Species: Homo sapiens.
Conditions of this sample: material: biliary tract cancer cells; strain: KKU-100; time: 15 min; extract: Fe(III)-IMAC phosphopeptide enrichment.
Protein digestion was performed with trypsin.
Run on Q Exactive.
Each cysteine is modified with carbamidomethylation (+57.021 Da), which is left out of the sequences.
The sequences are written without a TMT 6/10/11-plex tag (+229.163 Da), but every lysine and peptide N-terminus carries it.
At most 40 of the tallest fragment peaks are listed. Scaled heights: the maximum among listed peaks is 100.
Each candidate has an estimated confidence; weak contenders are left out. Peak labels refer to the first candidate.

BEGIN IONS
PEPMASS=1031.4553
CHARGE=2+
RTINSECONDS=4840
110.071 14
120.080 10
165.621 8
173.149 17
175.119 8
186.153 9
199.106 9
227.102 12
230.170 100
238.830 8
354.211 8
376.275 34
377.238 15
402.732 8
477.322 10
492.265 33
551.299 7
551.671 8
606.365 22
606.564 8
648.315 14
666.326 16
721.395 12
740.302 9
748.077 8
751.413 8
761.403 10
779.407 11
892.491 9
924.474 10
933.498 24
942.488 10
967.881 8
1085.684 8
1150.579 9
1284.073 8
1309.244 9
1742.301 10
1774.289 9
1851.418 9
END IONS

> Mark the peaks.
376.275: y1; 477.322: y2; 606.365: y3; 721.395: y4; 377.238: b1; 492.265: b2; 666.326: b4; 779.407: b5; 892.491: b6; 648.315: b4-H2O; 761.403: b5-H2O; 551.299: a3; 751.413: a5; 120.080: imm(F); 230.170: whole tag

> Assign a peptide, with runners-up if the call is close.
FDSSLLS(ph)S(ph)DDETK
Conf.: near certain, 99%

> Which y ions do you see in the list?
y1, y2, y3 and y4.

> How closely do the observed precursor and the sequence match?
Expected m/z 1031.4572; deviation -1.8 ppm.